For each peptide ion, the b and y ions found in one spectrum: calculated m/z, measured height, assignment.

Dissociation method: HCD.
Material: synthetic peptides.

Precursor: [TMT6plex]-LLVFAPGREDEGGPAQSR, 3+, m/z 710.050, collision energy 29
175.1190	240	y1+
262.1510	80	y2+
279.6534	20	y5++
343.2543	460	b1+
390.2096	50	y3+
456.3383	430	b2+
542.3475	140	b8++
555.4067	539	b3+
558.2994	120	y5+
601.2814	30	y11++
606.8687	40	b9++
615.3209	70	y6+
664.3822	999	b10++
672.3423	509	y7+
678.3185	190	y13++
702.4752	470	b4+
713.8371	130	y14++
728.9035	300	b11++
757.4142	60	b12++
773.5123	599	b5+
785.9250	500	b13++
787.3713	300	y15++
801.3849	769	y8+
834.4514	60	b14++
836.9055	430	y16++
869.9699	250	b15++
893.4476	719	y17++
916.4119	150	y9+
927.5865	20	b7+
933.9992	210	b16++
977.5152	180	b17++
1045.4545	210	y10+

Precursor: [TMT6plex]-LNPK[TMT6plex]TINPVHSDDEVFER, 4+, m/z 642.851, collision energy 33
175.1190	87	y1+
343.2543	29	b1+
451.2299	29	y3+
456.3076	188	b4++
457.2972	72	b2+
506.8314	232	b5++
524.9924	130	b10+++
550.2984	43	y4+
554.0031	58	b11+++
554.3500	58	b3+
563.3734	217	b6++
567.2465	405	y9++
592.3454	58	b12+++
620.3949	999	b7++
630.6877	72	b13+++
665.3071	29	y11++
668.9213	101	b8++
673.7019	72	b14+++
679.3409	58	y5+
706.7247	29	b15+++
718.4555	391	b9++
794.3679	43	y6+
798.7617	14	b17+++
909.3948	43	y7+
996.4269	159	y8+
1133.4858	159	y9+

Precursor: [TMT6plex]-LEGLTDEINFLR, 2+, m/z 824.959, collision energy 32
175.1190	709	y1+
288.2030	90	y2+
343.2543	619	b1+
435.2714	90	y3+
472.2969	689	b2+
529.3184	190	b3+
549.3143	90	y4+
642.4024	310	b4+
662.3984	380	y5+
743.4501	160	b5+
791.4410	999	y6+
858.4770	829	b6+
906.4680	90	y7+
987.5196	490	b7+
1007.5156	170	y8+
1100.6036	170	b8+
1120.5997	60	y9+
1177.6212	380	y10+
1214.6466	210	b9+
1306.6637	330	y11+
1361.7150	110	b10+
1474.7991	140	b11+

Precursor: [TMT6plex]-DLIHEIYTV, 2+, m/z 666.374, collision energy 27
219.1339	60	y2+
354.7157	100	b4++
382.1973	60	y3+
419.2370	999	b5++
458.2812	10	b2+
475.7791	999	b6++
557.3107	599	b7++
571.3653	70	b3+
607.8346	250	b8++
708.4242	60	b4+
761.3828	10	y6+
837.4668	80	b5+
950.5508	80	b6+
1113.6141	20	b7+

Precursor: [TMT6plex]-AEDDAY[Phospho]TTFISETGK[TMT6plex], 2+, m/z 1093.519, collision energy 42
301.2073	400	b1+
376.2757	310	y1+
430.2499	360	b2+
433.2972	370	y2+
534.3448	400	y3+
545.2769	599	b3+
660.3038	999	b4+
663.3875	140	y4+
731.3409	370	b5+
750.4195	340	y5+
863.5035	120	y6+
974.3705	120	b6+
1010.5720	80	y7+
1075.4182	30	b7+
1111.6196	40	y8+
1212.6674	50	y9+

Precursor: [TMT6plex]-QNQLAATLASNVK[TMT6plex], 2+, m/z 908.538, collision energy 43
358.2288	879	b1+
376.2757	839	y1+
472.2717	749	b2+
475.3441	110	y2+
589.3871	70	y3+
600.3303	999	b3+
676.4191	110	y4+
713.4144	529	b4+
784.4515	470	b5+
855.4886	250	b6+
956.5363	130	b7+

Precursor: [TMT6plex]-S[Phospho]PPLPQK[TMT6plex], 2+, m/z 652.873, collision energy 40
376.2757	230	y1+
397.1686	460	b1+
406.2656	20	y5++
454.7920	220	y6++
504.3343	50	y2+
601.3871	999	y3+
704.3582	20	b4+
714.4711	90	y4+
811.5239	190	y5+
908.5767	400	y6+

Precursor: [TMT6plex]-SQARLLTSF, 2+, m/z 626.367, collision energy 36
166.0863	511	y1+
253.1183	697	y2+
317.2022	325	b1+
336.7032	999	b4++
354.1660	139	y3+
393.2452	256	b5++
445.2608	674	b2+
449.7872	372	b6++
500.3111	441	b7++
516.2979	441	b3+
543.8271	697	b8++
580.3341	23	y5+
672.3990	116	b4+
736.4352	93	y6+
785.4831	93	b5+
807.4723	256	y7+
898.5671	93	b6+
935.5309	441	y8+
999.6149	70	b7+
1086.6469	23	b8+

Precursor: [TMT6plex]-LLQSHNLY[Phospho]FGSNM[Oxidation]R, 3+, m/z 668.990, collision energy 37
175.1190	140	y1+
343.2543	180	b1+
404.7476	400	b5++
436.1973	20	y3+
456.3383	200	b2+
461.7690	999	b6++
518.3110	240	b7++
523.2293	30	y4+
580.2508	100	y5+
584.3969	430	b3+
639.8259	210	b8++
671.4290	589	b4+
713.3601	20	b9++
727.3192	150	y6+
741.8708	30	b10++
808.4879	90	b5+
922.5308	30	b6+
970.3488	80	y7+
1083.4329	40	y8+
1197.4758	30	y9+

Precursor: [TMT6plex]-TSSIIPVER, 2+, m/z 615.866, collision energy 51
175.1190	699	y1+
304.1616	70	y2+
331.2179	170	b1+
403.2299	20	y3+
418.2499	300	b2+
500.2827	190	y4+
505.2820	999	b3+
613.3668	30	y5+
618.3660	400	b4+
726.4509	10	y6+
731.4501	80	b5+
813.4828	10	y7+
900.5149	20	y8+

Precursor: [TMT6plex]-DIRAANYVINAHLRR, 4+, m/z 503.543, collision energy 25
175.1190	50	y1+
307.6948	20	b3++
345.1971	430	b1+
435.7534	60	b6++
440.2672	10	y7++
444.3041	20	y3+
489.8014	20	y8++
517.2850	20	b7++
523.2896	10	b12+++
556.3253	999	y14+++
566.8193	30	b8++
571.3331	20	y9++
613.0180	100	b14+++
623.3613	20	b9++
628.3546	20	y10++
680.3828	20	b10++
699.3917	30	y12++
715.9013	20	b11++

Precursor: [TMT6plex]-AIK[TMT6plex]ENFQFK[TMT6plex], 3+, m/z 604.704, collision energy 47
301.2073	999	b1+
376.2757	789	y1+
414.2914	450	b2+
450.7996	280	b4++
507.8210	420	b5++
523.3442	619	y2+
581.3552	70	b6++
645.3845	160	b7++
651.4027	260	y3+
756.4529	90	y8++
798.4711	160	y4+
912.5141	140	y5+
1014.6348	90	b5+
1041.5566	90	y6+

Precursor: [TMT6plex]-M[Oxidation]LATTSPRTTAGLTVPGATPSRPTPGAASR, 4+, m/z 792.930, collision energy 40
175.1190	579	y1+
262.1510	50	y2+
333.1881	30	y3+
377.2056	170	b1+
404.2252	20	y4+
456.7541	60	y9++
461.2467	30	y5+
474.9198	30	y15+++
490.2897	50	b2+
548.7965	240	y11++
552.3077	40	b8++
558.2994	270	y6+
561.3268	60	b3+
599.3204	30	y12++
634.8389	40	y13++
659.3471	40	y7+
662.3745	70	b4+
663.3497	120	y14++
711.8760	859	y15++
717.3846	120	b12++
741.4048	50	y23+++
756.3999	999	y8+
761.4102	290	y16++
763.4221	90	b5+
773.7558	190	y24+++
773.9266	140	b13++
802.7665	190	y25+++
811.9341	270	y17++
824.4505	270	b14++
836.4490	290	y26+++
850.4542	140	b6+
868.4761	140	y18++
870.1316	130	y27+++
873.9847	100	b15++
893.8106	460	y28+++
896.9869	440	y19++
931.5053	370	y29+++
932.5054	330	y20++
947.5070	40	b7+
969.8568	120	b28+++
983.0292	150	y21++
986.5404	60	b18++
1033.5531	340	y22++
1096.5858	70	y11+
1422.7448	50	y15+

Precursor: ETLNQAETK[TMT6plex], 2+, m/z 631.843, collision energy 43
231.0975	180	b2+
376.2757	679	y1+
458.2245	50	b4+
477.3234	999	y2+
606.3660	699	y3+
677.4031	789	y4+
805.4617	120	y5+
919.5046	90	y6+